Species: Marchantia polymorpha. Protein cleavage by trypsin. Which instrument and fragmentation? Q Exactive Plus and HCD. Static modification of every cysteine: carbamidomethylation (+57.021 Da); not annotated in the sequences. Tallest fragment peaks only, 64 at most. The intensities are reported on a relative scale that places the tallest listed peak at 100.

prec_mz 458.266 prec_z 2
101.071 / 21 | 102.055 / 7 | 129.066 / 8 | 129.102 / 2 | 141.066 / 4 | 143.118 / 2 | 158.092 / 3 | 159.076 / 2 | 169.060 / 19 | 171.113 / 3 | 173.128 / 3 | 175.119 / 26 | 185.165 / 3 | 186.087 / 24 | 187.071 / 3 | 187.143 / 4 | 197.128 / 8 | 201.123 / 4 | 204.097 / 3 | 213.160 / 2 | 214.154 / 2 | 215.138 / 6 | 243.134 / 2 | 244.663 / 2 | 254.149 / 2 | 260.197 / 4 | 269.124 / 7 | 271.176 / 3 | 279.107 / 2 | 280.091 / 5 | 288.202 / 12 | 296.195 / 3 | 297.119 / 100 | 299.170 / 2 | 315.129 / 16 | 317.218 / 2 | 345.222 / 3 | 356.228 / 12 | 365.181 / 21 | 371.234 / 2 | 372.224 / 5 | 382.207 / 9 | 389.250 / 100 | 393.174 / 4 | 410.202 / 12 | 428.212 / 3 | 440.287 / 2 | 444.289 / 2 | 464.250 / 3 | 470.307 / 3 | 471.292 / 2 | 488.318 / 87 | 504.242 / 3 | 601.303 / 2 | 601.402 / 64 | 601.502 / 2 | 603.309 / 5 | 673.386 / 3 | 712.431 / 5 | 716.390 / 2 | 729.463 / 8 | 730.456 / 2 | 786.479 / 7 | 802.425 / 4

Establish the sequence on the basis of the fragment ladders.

Since the precursor at m/z 458.266 has charge 2+, its neutral mass is 914.517 Da.

The y ions, taken from the C-terminus, build up from water plus a proton (19.018):
y1 175.119: +156.101 = R
y2 288.202: +113.083 = L/I
y3 389.250: +101.048 = T
y4 488.318: +99.068 = V
y5 601.402: +113.084 = L/I
y6 729.463: +128.061 = Q
y7 786.479: +57.016 = G
From the last y ion to the intact peptide (MH+): 129.05 = E

We read the b series from the N-terminus, starting from a proton (1.007):
b 187.071: +186.064 = a gap that may be W, or A + D, or E + G (this step gives no order)
b 315.129: +128.058 = Q
b 428.212: +113.083 = L/I

The peptide EGQLVTLR is the match, with a theoretical mass of 914.519 Da. The ladders do not distinguish L from I.

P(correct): 0.99
Fragment assignments: imm. Q = 101.071 | a1+ = 102.055 | y1-NH3+ = 158.092 | a2+ = 159.076 | b2-H2O+ = 169.060 | internal-VT-CO = 173.128 | y1+ = 175.119 | internal-LV-CO = 185.165 | internal-GQ = 186.087 | b2+ = 187.071 | internal-TL-CO = 187.143 | internal-TL-H2O = 197.128 | internal-VT = 201.123 | internal-LV = 213.160 | internal-TL = 215.138 | y4++ = 244.663 | y2-NH3+ = 271.176 | y2+ = 288.202 | b3-H2O+ = 297.119 | internal-GQL = 299.170 | b3+ = 315.129 | y6-H2O++ = 356.228 | y3-NH3+ = 372.224 | y3+ = 389.250 | b4-H2O+ = 410.202 | b4+ = 428.212 | y4-H2O+ = 470.307 | y4-NH3+ = 471.292 | y4+ = 488.318 | y5+ = 601.402 | y6-NH3+ = 712.431 | y6+ = 729.463 | y7+ = 786.479